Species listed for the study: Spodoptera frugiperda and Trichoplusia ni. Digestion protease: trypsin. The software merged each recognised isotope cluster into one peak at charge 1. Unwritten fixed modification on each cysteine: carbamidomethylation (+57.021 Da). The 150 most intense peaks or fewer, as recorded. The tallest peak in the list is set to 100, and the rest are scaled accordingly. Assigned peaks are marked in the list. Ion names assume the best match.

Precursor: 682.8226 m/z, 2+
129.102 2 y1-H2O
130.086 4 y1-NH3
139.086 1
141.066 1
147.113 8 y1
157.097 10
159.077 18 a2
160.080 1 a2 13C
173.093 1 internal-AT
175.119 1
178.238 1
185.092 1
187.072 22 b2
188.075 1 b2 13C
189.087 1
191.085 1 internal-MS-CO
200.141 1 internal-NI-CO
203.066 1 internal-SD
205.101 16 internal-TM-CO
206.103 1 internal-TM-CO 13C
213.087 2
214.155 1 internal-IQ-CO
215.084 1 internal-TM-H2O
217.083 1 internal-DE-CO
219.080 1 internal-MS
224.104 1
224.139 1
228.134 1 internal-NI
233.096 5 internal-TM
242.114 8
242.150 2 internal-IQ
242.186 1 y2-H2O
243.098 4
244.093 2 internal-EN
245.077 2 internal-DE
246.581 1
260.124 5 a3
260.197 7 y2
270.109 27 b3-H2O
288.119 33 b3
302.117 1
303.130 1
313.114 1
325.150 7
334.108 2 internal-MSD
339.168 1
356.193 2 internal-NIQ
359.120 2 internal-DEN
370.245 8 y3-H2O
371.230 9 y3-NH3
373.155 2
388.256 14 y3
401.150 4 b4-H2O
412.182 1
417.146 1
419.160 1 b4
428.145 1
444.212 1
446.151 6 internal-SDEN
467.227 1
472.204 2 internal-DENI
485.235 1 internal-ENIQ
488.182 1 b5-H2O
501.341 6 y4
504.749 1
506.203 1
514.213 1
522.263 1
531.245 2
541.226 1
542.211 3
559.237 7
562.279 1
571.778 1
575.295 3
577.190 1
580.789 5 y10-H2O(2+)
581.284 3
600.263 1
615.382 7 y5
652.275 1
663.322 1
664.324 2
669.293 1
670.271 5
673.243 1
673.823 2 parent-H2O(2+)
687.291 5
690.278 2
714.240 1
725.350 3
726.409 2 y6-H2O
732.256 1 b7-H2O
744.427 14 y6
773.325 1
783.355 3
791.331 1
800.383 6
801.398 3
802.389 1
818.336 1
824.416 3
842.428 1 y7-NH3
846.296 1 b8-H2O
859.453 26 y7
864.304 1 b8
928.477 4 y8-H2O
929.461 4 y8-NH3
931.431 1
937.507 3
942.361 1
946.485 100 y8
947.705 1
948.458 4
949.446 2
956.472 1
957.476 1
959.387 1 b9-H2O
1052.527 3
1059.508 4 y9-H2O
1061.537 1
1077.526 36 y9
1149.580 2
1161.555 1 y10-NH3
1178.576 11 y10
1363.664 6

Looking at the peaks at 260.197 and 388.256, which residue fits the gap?
It works out to 128.059, which fits glutamine (Q) (residue mass 128.059).

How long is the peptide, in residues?
12 residues in total.

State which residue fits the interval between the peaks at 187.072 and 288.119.
Gap: 101.047 | Match: threonine (T) | Residue mass: 101.048

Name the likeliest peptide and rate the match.
DATMSDENIQIK
Assignment confidence: secure

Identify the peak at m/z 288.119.
The identity of the m/z 288.119 peak is b3: the first 3 residues (DAT), charge 1+.

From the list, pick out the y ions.
y1, y2, y3, y4, y5, y6, y7, y8, y9 and y10.